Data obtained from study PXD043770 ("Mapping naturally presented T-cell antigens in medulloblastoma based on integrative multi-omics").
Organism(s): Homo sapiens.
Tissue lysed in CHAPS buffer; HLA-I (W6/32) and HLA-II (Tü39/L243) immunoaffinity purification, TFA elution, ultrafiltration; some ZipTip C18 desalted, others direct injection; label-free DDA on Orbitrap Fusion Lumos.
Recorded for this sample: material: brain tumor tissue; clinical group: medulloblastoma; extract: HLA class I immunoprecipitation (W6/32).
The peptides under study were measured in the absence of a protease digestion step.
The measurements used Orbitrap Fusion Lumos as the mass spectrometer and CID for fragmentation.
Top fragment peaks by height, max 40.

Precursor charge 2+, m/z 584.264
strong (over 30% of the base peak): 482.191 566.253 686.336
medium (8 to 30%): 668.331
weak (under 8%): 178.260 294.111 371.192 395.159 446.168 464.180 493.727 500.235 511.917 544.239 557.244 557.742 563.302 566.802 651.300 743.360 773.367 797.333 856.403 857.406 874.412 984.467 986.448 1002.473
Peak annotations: {"y2 +QM[+15.9949]": 294.11, "y3 +T": 395.16, "y4 +S": 482.19, "y7 +ESV": 797.33, "b3 +QEI": 371.19, "b4 +E": 500.24, "b6 +SV": 686.34, "b7 +S": 773.37, "b8 +T": 874.41, "b9 +Q": 1002.47, "y4-H2O": 464.18, "b8-H2O": 856.40, "b9-H2O": 984.47}
Match: QEIESVSTQM[+15.9949] (near certain, 99%)
Mods: oxidation on M10
Monoisotopic mass: 1166.5125 Da
Share of listed intensity explained: 72%
Protein match: Transmembrane protein 209 (TMEM209, Q96SK2)
Protein positions: 353-362
Residues whose order the peaks leave open: Q1-I3, S5-V6